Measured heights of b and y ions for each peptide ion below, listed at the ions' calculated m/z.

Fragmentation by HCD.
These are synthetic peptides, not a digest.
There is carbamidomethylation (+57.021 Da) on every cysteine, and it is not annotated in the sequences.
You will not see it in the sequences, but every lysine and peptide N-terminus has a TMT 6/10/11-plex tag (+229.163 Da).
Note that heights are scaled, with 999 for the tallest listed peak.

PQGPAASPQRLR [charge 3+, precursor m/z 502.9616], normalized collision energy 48
1052.596,30 [y10]
995.574,20 [y9]
838.462,40 [b7]
827.485,20 [y7]
756.448,30 [y6]
751.430,60 [b6]
680.393,270 [b5]
669.415,60 [y5]
590.831,20 [y11^2]
572.363,20 [y4]
526.802,50 [y10^2]
512.303,999 [b3]
498.291,50 [y9^2]
455.282,320 [b2]
444.304,10 [y3]
414.246,10 [y7^2]
378.727,40 [y6^2]
335.211,70 [y5^2]
288.203,110 [y2]
175.119,500 [y1]

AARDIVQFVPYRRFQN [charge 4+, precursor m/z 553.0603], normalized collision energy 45
983.584,70 [b7]
980.506,30 [y7]
855.525,40 [b6]
841.444,30 [y13^2]
783.931,20 [y12^2]
756.457,20 [b5]
727.389,60 [y11^2]
720.390,30 [y5]
677.854,60 [y10^2]
650.374,40 [b14^3]
643.372,20 [b4]
615.364,50 [b9^2]
613.825,20 [y9^2]
601.351,60 [b13^3]
565.830,220 [b8^2]
564.289,40 [y4]
492.295,999 [b7^2]
490.757,50 [y7^2]
428.266,470 [b6^2]
378.732,220 [b5^2]
372.244,110 [b2]
360.699,30 [y5^2]
322.190,430 [b4^2]
301.207,120 [b1]
264.676,90 [b3^2]
261.119,40 [y2]
133.061,70 [y1]

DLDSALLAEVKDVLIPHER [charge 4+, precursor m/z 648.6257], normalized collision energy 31
1157.625,30 [b9]
1028.583,70 [b8]
1027.611,40 [b15^2]
978.537,120 [y8]
971.069,80 [b14^2]
957.545,140 [b7]
931.059,40 [y14^2]
914.527,70 [b13^2]
874.517,350 [y13^2]
864.993,140 [b12^2]
863.510,80 [y7]
844.461,999 [b6]
817.975,809 [y12^2]
807.479,20 [b11^2]
782.456,450 [y11^2]
764.441,450 [y6]
731.377,979 [b5]
717.935,250 [y10^2]
668.401,250 [y9^2]
660.340,160 [b4]
651.357,170 [y5]
538.273,629 [y4]
458.281,20 [b2]
441.220,30 [y3]
382.724,10 [y6^2]
345.197,10 [b1]
326.182,20 [y5^2]
304.162,20 [y2]
269.640,150 [y4^2]
221.114,20 [y3^2]
175.119,70 [y1]

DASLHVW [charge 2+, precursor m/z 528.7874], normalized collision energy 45
753.409,20 [b5]
616.350,819 [b4]
503.266,999 [b3]
416.234,160 [b2]
377.208,60 [b5^2]
345.197,130 [b1]
304.166,40 [y2]
205.097,170 [y1]

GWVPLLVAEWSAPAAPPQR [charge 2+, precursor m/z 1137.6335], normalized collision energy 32
1801.996,20 [y17]
1702.927,250 [y16]
1538.857,20 [b12]
1492.791,40 [y14]
1467.820,20 [b11]
1379.707,80 [y13]
1280.638,140 [y12]
1209.601,50 [y11]
1194.708,80 [b9]
1080.558,120 [y10]
1065.666,60 [b8]
994.629,140 [b7]
895.560,140 [b6]
894.479,80 [y9]
807.447,50 [y8]
782.476,100 [b5]
736.410,190 [y7]
669.392,30 [b4]
572.339,999 [b3]
568.320,30 [y5]
497.283,250 [y4]
473.271,589 [b2]
400.230,30 [y3]
287.192,110 [b1]
175.119,30 [y1]

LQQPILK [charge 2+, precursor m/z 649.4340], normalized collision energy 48
809.508,70 [b5]
699.497,400 [y4]
696.424,60 [b4]
602.444,110 [y3]
599.371,410 [b3]
489.360,500 [y2]
471.313,869 [b2]
376.276,599 [y1]
343.254,999 [b1]

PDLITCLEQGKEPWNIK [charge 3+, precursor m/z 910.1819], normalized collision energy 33
1144.148,500 [y15^2]
922.005,999 [b12^2]
886.535,749 [y5]
857.484,500 [b11^2]
779.461,250 [y9^2]
442.250,749 [b2]
376.276,500 [y1]

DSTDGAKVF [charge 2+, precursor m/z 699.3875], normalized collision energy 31
1053.578,300 [y8]
966.546,90 [y7]
865.498,120 [y6]
776.362,100 [b6]
750.471,999 [y5]
705.325,60 [b5]
693.450,50 [y4]
648.304,969 [b4]
622.413,80 [y3]
616.848,809 [b8^2]
567.314,599 [b7^2]
533.277,80 [b3]
432.229,80 [b2]
345.197,210 [b1]
166.086,10 [y1]